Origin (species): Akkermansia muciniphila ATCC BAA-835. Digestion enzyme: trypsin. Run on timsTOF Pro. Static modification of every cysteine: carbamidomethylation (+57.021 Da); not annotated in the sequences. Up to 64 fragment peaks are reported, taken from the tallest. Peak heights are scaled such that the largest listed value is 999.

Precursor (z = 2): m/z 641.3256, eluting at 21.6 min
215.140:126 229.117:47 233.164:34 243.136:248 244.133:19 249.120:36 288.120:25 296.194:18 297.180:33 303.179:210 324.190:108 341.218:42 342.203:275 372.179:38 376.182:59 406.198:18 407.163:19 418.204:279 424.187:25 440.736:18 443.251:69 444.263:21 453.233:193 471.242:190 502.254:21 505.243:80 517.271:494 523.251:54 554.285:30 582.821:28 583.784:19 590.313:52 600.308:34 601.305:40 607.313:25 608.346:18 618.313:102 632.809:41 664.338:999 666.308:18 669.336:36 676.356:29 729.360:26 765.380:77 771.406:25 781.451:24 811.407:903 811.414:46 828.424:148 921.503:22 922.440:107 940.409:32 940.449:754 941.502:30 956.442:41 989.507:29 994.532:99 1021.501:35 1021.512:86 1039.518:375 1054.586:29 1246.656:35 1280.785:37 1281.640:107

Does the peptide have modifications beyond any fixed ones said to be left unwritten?
None.

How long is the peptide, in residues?
The peptide has 11 residues.

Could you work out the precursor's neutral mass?
1280.637 Da, from (m/z − 1.00728) × 2.

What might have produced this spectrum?
#1 ELVEFFVDGAR (99%)

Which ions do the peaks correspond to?
215.140  a2
229.117  internal VE
243.136  b2
303.179  y3
324.190  b3-H2O
342.203  b3
418.204  y4
424.187  internal EFF
443.251  a4
453.233  b4-H2O
471.242  b4
517.271  y5
523.251  internal VEFF
590.313  a5
618.313  b5
632.809  p-NH3^2
664.338  y6
765.380  b6
811.407  y7
922.440  y8-H2O
940.449  y8
1021.512  y9-H2O
1039.518  y9
1281.640  p
Likely co-fragmented peptide: VQIIGFGTFATK [z=2] - b3 341.218, y7 771.406, y8 828.424, y9 941.502, y10 1054.586